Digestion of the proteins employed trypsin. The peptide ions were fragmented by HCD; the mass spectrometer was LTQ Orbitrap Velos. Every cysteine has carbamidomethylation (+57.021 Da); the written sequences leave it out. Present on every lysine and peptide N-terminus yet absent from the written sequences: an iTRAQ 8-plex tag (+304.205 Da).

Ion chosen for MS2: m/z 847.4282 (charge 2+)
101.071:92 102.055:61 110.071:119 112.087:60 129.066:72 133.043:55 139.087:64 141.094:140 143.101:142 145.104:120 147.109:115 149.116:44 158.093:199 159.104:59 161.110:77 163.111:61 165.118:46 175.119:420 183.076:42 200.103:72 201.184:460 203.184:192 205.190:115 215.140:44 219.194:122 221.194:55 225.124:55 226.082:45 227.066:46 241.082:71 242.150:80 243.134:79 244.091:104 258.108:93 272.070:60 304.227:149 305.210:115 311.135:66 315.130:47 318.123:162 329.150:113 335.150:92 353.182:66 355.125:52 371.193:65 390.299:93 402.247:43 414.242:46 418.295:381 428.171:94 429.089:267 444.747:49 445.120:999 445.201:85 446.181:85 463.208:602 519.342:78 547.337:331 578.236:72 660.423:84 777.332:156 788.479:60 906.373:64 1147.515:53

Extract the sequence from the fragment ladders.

Taking the precursor at m/z 847.4282 with its charge of 2+, we get a neutral mass of 1692.842 Da.

The y series goes from the C-terminus, and its starting value is water plus a proton (19.018):
y1 175.119: +156.101 = R
y2 335.150: +160.031 = C(+57.02)
y3 463.208: +128.058 = Q
y4 578.236: +115.028 = D
y6 777.332: +199.096 = maybe A + Q; order not shown
y7 906.373: +129.041 = E
y9 1147.515: +241.142 = maybe L/I + Q; order not shown
Taking the last y ion from MH+ leaves 546.33 = maybe E + L/I, after taking off the terminal +304.21; order not shown

The b series is read from the N-terminus and starts from a proton (1.007):
b1 418.295: +417.288 = L/I with the terminal +304.21
b2 547.337: +129.042 = E
b3 660.423: +113.086 = L/I
b4 788.479: +128.056 = Q

Combined: LELQE(199.096 Da)DQCR. These steps give only the mass of each gap. L stands for leucine or isoleucine, which have the same mass.

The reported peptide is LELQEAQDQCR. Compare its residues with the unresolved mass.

199.096: AQ, 199.096 by calculation
The peptide's calculated mass is 1692.841 Da.

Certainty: secure
Peak identities: [(101.071, "immonium Q"), (102.055, "immonium E"), (112.087, "immonium R-NH3"), (133.043, "immonium C(cam)"), (158.093, "y(1)-NH3"), (175.119, "y(1)"), (305.210, "cleaved tag"), (311.135, "int. QEA-H2O"), (315.130, "int. AQD"), (318.123, "y(2)-NH3"), (329.150, "int. QEA"), (335.150, "y(2)"), (353.182, "int. ELQ-H2O"), (371.193, "int. ELQ"), (390.299, "a(1)"), (418.295, "b(1)"), (445.201, "y(3)-H2O"), (446.181, "y(3)-NH3"), (463.208, "y(3)"), (519.342, "a(2)"), (547.337, "b(2)"), (578.236, "y(4)"), (660.423, "b(3)"), (777.332, "y(6)"), (788.479, "b(4)"), (906.373, "y(7)"), (1147.515, "y(9)")]